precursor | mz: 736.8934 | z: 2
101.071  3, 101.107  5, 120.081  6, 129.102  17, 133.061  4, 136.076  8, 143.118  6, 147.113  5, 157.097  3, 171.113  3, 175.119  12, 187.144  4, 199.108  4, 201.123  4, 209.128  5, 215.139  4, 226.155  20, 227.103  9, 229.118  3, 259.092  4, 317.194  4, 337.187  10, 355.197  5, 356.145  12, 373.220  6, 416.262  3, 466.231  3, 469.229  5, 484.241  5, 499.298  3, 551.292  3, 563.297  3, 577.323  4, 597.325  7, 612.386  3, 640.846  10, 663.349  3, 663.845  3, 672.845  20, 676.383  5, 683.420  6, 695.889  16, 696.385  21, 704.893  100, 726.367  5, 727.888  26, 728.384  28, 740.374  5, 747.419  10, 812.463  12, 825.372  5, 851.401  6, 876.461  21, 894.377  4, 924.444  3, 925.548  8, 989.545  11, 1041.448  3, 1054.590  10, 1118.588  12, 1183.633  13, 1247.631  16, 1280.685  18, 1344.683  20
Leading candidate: KPEEIEALM(ox)VAAR
Assignment confidence: 0.99
Other possibilities: nothing close
Calculated mass: 1471.7705 Da; Explained intensity: 78%; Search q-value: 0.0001; Neutral mass: 1471.772 Da; Order taken from the database: none
Annotated peaks: 101.107 -> a1, 143.118 -> VA-CO internal, 171.113 -> VA internal, 175.119 -> y1, 199.108 -> PE-CO internal, 209.128 -> b2-NH3, 226.155 -> b2, 227.103 -> PE internal, 259.092 -> EE internal, 317.194 -> y3, 337.187 -> b3-H2O, 355.197 -> b3, 356.145 -> PEE internal, 416.262 -> y4, 466.231 -> b4-H2O, 469.229 -> PEEI internal, 484.241 -> b4, 499.298 -> y5-CH4SO, 563.297 -> y5, 597.325 -> b5, 612.386 -> y6-CH4SO, 640.846 -> y12-CH4SO++, 663.845 -> y12-H2O++, 672.845 -> y12++, 676.383 -> y6, 683.420 -> y7-CH4SO, 704.893 -> parent-CH4SO++, 726.367 -> b6, 727.888 -> parent-H2O++, 728.384 -> parent-NH3++, 747.419 -> y7, 812.463 -> y8-CH4SO, 876.461 -> y8, 925.548 -> y9-CH4SO, 989.545 -> y9, 1054.590 -> y10-CH4SO, 1118.588 -> y10, 1183.633 -> y11-CH4SO, 1247.631 -> y11, 1280.685 -> y12-CH4SO, 1344.683 -> y12

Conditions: Digestion protease: trypsin. Peptides were fragmented with HCD and the spectra were recorded on Orbitrap Exploris 480.